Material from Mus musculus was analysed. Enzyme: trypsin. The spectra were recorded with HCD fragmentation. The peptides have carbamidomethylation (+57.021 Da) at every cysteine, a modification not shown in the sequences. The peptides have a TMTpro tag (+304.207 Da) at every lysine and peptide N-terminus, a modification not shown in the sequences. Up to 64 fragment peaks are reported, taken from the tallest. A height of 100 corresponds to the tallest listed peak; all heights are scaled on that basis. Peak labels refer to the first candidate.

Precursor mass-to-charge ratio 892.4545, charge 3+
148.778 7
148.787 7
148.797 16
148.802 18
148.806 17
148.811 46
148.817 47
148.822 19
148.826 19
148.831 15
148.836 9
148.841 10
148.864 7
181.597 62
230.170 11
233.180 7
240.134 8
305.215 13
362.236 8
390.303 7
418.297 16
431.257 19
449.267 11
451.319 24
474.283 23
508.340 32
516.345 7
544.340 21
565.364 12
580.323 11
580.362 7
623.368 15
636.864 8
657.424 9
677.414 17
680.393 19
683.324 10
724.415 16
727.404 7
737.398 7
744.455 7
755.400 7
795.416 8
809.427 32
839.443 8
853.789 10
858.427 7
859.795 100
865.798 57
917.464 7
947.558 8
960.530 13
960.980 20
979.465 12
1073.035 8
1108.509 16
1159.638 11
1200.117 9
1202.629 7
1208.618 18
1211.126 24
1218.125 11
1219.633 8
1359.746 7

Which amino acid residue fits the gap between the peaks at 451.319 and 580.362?
The match is glutamate (E): gap 129.043, residue mass 129.043.

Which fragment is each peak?
- 305.215: cleaved tag
- 362.236: b1
- 431.257: b2-H3PO4
- 451.319: y1
- 474.283: y5(2+)
- 544.340: b3-H3PO4
- 580.323: y7(2+)
- 580.362: y2
- 636.864: y8(2+)
- 657.424: b4-H3PO4
- 677.414: y3
- 727.404: a4
- 737.398: y10(2+)
- 744.455: b5-H3PO4
- 755.400: b4
- 809.427: y12(2+)
- 858.427: y13-NH3(2+)
- 859.795: p-H3PO4(3+)
- 917.464: y14(2+)
- 947.558: y5
- 960.530: b7-H3PO4
- 960.980: y15(2+)
- 1159.638: y7
- 1359.746: y9

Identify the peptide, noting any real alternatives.
GS[+79.9663]LISTDSGNSLPDRNPEK, almost certain

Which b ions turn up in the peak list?
b1 and b4.

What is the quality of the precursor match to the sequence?
Calc. m/z 892.4560, error -1.6 ppm.